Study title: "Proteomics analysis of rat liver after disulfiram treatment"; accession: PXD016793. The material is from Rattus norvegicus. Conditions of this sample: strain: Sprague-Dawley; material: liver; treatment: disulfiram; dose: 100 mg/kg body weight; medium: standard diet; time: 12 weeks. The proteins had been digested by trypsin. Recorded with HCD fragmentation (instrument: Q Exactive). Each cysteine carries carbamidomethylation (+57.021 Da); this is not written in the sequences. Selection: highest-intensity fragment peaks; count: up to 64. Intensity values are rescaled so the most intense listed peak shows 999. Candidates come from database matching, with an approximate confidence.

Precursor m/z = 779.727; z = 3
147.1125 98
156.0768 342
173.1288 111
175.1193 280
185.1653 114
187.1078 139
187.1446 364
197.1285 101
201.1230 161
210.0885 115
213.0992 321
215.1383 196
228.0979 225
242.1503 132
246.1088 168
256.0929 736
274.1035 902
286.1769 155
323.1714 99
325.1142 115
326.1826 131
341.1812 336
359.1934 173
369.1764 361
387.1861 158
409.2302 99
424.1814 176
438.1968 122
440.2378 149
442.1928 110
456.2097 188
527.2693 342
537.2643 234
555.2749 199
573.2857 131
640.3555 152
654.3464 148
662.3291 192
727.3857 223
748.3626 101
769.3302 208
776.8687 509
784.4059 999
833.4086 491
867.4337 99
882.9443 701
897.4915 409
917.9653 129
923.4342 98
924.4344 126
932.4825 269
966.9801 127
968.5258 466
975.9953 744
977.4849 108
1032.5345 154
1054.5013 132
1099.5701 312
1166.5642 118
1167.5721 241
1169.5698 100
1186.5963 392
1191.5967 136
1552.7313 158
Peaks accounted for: 173.1288: internal-IS-CO, 175.1193: y1, 187.1078: internal-SV, 187.1446: internal-TI-CO, 197.1285: internal-TI-H2O, 201.1230: internal-IS, 215.1383: internal-TI, 242.1503: internal-AIG, 246.1088: a3, 256.0929: b3-H2O, 274.1035: b3, 286.1769: internal-SVV, 359.1934: a4, 369.1764: b4-H2O, 387.1861: b4, 440.2378: y4, 456.2097: b5-H2O, 527.2693: y5, 555.2749: b6-H2O, 573.2857: b6, 640.3555: y6, 654.3464: b7-H2O, 662.3291: y13²⁺, 727.3857: y7, 748.3626: y15²⁺, 776.8687: y16²⁺, 784.4059: y8, 833.4086: y17²⁺, 882.9443: y18²⁺, 897.4915: y9, 932.4825: y19²⁺, 966.9801: y20-H2O²⁺, 968.5258: y10, 975.9953: y20²⁺, 1032.5345: y21²⁺, 1099.5701: y11, 1169.5698: y12-NH3, 1186.5963: y12, 1552.7313: y16
Proposed peptides:
1) N[Deamidated]GTISVVLGGDHSMAIGSISGHAR - 98%
PTMs: deamidation on N1
Formula: C97H161N31O34S
Monoisotopic mass: 2336.1543 Da
Share of listed intensity explained: 75%
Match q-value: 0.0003
From protein: Arginase-1 (Arg1, P07824)
Location: 90-113
Species: Rattus norvegicus